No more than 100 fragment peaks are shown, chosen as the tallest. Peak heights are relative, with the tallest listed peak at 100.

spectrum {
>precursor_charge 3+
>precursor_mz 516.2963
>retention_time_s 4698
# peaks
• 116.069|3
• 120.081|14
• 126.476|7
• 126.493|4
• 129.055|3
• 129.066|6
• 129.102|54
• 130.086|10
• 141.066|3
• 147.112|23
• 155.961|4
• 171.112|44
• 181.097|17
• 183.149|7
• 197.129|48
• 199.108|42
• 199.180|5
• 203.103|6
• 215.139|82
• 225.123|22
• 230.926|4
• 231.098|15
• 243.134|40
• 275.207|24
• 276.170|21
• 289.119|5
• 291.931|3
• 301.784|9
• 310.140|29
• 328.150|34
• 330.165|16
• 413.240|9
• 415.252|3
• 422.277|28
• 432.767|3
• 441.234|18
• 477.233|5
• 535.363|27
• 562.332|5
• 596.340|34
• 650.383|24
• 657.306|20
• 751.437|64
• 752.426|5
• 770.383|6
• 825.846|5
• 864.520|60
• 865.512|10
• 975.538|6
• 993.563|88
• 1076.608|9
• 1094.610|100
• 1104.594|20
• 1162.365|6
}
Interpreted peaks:
* 147.112 = y1 +K
* 275.207 = y2 +K
* 422.277 = y3 +F
* 535.363 = y4 +L
* 650.383 = y5 +D
* 751.437 = y6 +T
* 864.520 = y7 +I
* 432.767 = y7²⁺
* 993.563 = y8 +E
* 1094.610 = y9 +T
* 596.340 = y10²⁺ +P
* 243.134 = b2 +EL
* 129.102 = y1-H2O
* 130.086 = y1-NH3
* 975.538 = y8-H2O
* 1076.608 = y9-H2O
* 225.123 = b2-H2O
* 215.139 = a2
* 171.112 = int. PT-CO
* 181.097 = int. PT-H2O
* 199.108 = int. PT
* 203.103 = int. TE-CO
* 231.098 = int. TE
* 276.170 = int. FK
* 310.140 = int. PTE-H2O
* 328.150 = int. PTE
* 330.165 = int. ITD
* 441.234 = int. LPTE
* 477.233 = int. TDLF
* 657.306 = int. PTEITD
* 120.081 = immonium F
Proposed sequence: ELLPTEITDLFKK - 0.99
Mods: none | Molecular formula: C72H119N15O22 | Precursor mass error: +1.1 ppm | Share of listed intensity explained: 85% | Bonds covered: 11 of 12 | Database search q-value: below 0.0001 | Source protein: 2-isopropylmalate synthase (SMACR_05453, A0A8S8ZLV2) | Residues: 431-443

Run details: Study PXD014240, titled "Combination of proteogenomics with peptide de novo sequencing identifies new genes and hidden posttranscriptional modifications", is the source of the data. The sample comes from Sordaria macrospora. Recorded for this sample: strain: R19027 (wild type); genotype: wild type; genome: PRJNA391581; material: mycelium; time: 7 days; medium: BMM liquid medium; method: trypsin digestion, pH 8. Digestion of the proteins employed trypsin.